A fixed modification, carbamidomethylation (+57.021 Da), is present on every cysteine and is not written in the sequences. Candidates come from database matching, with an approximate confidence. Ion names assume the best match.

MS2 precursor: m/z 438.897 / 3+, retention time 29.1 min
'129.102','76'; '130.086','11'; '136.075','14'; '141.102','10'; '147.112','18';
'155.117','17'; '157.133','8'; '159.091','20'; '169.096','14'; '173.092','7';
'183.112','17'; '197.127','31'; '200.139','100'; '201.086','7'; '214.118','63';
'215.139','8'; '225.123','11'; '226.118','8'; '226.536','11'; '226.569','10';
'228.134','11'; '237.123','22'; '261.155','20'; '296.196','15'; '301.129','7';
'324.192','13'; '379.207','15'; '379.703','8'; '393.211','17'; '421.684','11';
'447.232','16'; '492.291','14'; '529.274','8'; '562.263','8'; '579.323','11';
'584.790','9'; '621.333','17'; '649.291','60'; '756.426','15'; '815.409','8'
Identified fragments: 379.21: y3, 379.70: y6++, 492.29: y4, 529.27: y9++, 584.79: y10-H2O++, 621.33: y5, 815.41: y7
Interpretation: KELEGHELFGR (90%)
PTMs: none | Elemental formula: C58H91N17O18 | Monoisotopic mass: 1313.6728 Da | Intensity explained: 10% | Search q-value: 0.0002 | From protein: Phosphoglycerate dehydrogenase-like oxidoreductase (Ferpe_0341, H9UAD9) | Residues: 130-140

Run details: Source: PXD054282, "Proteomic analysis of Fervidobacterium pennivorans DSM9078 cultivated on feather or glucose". The biological material was derived from Fervidobacterium pennivorans DSM 9078. Digestion: trypsin. Acquisition was done on Orbitrap Exploris 480.